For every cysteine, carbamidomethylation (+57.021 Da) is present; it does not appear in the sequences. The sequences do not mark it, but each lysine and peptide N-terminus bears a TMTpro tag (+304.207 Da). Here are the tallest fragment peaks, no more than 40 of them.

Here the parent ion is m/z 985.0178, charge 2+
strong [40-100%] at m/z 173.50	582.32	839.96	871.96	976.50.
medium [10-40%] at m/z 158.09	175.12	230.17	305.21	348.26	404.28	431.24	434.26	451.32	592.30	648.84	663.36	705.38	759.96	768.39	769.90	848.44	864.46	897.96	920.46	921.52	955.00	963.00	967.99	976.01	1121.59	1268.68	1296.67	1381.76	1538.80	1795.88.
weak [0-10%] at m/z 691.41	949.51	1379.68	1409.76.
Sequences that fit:
- EREEATYLLEQQR: 99%
PTMs: only the fixed ones
Theoretical neutral mass: 1968.0237 Da
Mass error: -1.4 ppm
Explained intensity: 48%
Backbone bonds with an ion: 9 of 12
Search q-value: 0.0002
Taxon: Rattus norvegicus
Observed mass: 1968.021 Da
Residues whose order the peaks leave open: A5-T6
Annotated peaks:
y1-NH3 158.09
y1 175.12
tag ion 305.21
y3 431.24
b1 434.26
b7++ 592.30
b8++ 648.84
a3 691.41
b9++ 705.38
y12++ 768.39
b10++ 769.90
b4 848.44
b12++ 897.96
y7 949.51
p-H2O++ 976.01
p-NH3++ 976.50
y9 1121.59
a8 1268.68
b8 1296.67
y11 1379.68
a9 1381.76
b9 1409.76
b10 1538.80

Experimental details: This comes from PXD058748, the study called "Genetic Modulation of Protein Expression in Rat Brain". The origin of the sample is Rattus norvegicus. Sample details: material: whole brain. The protease here was trypsin. Mass spectrometer Orbitrap Fusion, fragmentation HCD.